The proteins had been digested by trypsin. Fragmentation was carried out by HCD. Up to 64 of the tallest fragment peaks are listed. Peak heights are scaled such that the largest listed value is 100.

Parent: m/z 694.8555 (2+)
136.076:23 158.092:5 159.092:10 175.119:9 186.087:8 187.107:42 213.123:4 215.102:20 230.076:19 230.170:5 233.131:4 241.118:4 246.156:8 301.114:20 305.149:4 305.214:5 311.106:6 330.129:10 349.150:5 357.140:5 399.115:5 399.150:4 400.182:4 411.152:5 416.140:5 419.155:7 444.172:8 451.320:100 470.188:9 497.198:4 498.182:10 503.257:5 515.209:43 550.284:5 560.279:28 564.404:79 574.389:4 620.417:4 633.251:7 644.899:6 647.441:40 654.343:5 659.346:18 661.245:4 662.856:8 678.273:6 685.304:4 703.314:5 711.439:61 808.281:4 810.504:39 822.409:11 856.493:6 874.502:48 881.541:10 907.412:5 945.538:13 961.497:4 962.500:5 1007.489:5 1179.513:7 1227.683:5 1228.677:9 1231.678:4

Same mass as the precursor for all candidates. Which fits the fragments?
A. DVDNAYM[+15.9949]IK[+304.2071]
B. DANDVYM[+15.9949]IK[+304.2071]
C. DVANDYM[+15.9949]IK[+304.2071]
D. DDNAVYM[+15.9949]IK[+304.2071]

Answer: A

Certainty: 99%
Annotated peaks:
136.076 → Imm-Y
158.092 → int. NA-CO
186.087 → int. NA
187.107 → a2
215.102 → b2
230.076 → int. DN
301.114 → int. DNA
305.214 → whole tag
311.106 → int. YM[+15.9949]
330.129 → b3
349.150 → int. NAY
400.182 → int. VDNA
444.172 → b4
451.320 → y1
497.198 → b5-H2O
498.182 → b5-NH3
515.209 → b5
564.404 → y2
647.441 → y3-CH4SO
661.245 → b6-NH3
662.856 → parent-CH4SO^2+
678.273 → b6
711.439 → y3
808.281 → b7-NH3
810.504 → y4-CH4SO
856.493 → y4-H2O
874.502 → y4
881.541 → y5-CH4SO
945.538 → y5